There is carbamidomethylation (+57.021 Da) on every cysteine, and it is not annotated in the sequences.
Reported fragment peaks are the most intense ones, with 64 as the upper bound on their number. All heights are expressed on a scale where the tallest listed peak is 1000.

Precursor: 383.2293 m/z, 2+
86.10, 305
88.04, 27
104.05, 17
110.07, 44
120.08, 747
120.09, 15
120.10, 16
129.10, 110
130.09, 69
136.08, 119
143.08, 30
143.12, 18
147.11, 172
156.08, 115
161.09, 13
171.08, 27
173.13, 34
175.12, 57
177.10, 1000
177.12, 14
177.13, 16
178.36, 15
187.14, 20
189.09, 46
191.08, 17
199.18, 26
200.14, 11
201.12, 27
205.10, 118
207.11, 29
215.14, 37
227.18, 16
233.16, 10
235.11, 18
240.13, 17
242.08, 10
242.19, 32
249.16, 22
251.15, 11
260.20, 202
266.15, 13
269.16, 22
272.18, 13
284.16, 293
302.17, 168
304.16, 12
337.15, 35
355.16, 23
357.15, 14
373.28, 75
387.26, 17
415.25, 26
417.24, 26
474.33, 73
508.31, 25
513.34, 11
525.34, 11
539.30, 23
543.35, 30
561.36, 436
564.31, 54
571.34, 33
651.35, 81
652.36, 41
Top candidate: GFSTLLK, almost certain, 99%
Chemical formula: C36H60N8O10 | Monoisotopic mass: 764.4432 Da | Precursor error: +1.1 ppm | Intensity explained: 79% | Backbone bonds with an ion: 5 of 6 | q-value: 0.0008 | Protein's organism: Arabidopsis thaliana
Fragment matches:
177.10 a2
120.08 immonium F
561.36 y5
86.10 immonium L/I
284.16 internal STL-H2O
260.20 y2
147.11 y1
302.17 internal STL
205.10 b2
129.10 y1-H2O
373.28 y3
474.33 y4
130.09 y1-NH3
189.09 internal ST
215.14 internal TL
242.19 y2-H2O
543.35 y5-H2O
207.11 internal FS-CO
171.08 internal ST-H2O
415.25 internal STLL
199.18 internal LL-CO
187.14 internal TL-CO
235.11 internal FS
227.18 internal LL
161.09 internal ST-CO
272.18 y5-H2O(2+)

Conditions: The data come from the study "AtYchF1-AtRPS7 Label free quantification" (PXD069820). The analysed material came from Arabidopsis thaliana. The sample: material: whole seedlings; time: 11 days old. Digestion: trypsin. MS/MS on Orbitrap Fusion Lumos, fragmentation by HCD.